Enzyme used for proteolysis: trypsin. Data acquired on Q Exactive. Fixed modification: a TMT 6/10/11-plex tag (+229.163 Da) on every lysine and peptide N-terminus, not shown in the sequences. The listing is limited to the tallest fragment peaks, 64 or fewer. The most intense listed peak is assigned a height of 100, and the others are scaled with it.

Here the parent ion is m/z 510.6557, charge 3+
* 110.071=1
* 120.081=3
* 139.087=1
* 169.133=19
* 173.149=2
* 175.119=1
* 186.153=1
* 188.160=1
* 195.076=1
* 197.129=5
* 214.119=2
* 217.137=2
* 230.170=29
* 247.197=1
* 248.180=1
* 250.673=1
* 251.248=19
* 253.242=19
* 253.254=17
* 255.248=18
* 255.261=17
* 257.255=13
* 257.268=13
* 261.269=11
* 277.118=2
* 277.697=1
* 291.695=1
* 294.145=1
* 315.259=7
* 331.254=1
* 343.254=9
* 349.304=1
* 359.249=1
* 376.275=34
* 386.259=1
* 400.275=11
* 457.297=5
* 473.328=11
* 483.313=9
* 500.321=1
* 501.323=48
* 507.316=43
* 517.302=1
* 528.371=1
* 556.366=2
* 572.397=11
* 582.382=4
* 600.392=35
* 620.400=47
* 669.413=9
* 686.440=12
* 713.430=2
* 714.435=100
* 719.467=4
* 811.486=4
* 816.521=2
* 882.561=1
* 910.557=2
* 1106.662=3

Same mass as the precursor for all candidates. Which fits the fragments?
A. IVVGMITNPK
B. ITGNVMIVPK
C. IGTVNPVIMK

Result: C, IGTVNPVIMK.

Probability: 0.99
Ion assignments:
y1: 376.275
y2: 507.316
y3: 620.400
y4: 719.467
y5: 816.521
b1: 343.254
b2: 400.275
b3: 501.323
b4: 600.392
b5: 714.435
b6: 811.486
b7: 910.557
y1-NH3: 359.249
b3-H2O: 483.313
b4-H2O: 582.382
a1: 315.259
a3: 473.328
a4: 572.397
a5: 686.440
a7: 882.561
int PV-CO: 169.133
int PV: 197.129
int VN: 214.119
intact tag: 230.170